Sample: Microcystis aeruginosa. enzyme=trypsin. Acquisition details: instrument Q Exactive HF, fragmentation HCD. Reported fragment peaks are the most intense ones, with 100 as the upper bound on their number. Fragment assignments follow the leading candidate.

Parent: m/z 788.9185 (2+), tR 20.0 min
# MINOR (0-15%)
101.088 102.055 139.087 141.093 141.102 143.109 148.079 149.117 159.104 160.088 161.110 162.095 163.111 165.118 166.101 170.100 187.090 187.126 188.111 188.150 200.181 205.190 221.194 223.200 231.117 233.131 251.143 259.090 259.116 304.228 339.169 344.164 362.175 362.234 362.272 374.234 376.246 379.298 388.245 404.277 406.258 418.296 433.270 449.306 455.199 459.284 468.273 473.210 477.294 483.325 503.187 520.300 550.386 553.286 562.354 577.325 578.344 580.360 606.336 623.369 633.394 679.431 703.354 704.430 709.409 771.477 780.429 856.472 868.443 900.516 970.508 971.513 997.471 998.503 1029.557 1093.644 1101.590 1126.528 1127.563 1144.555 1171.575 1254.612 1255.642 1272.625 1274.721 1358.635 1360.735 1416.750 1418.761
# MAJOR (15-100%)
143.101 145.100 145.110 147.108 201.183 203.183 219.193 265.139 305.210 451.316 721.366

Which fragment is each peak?
451.32 (y1); 580.36 (y2); 709.41 (y3); 856.47 (y4); 971.51 (y5); 1171.58 (y7); 406.26 (b1); 477.29 (b2); 606.34 (b3); 721.37 (b4); 868.44 (b5); 997.47 (b6); 1126.53 (b7); 562.35 (y2-H2O); 459.28 (b2-H2O); 703.35 (b4-H2O); 449.31 (a2); 578.34 (a3); 102.06 (imm. E); 305.21 (intact tag)

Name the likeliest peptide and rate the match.
[+304.2054]-TAEDFEEK[+304.2054] (0.99)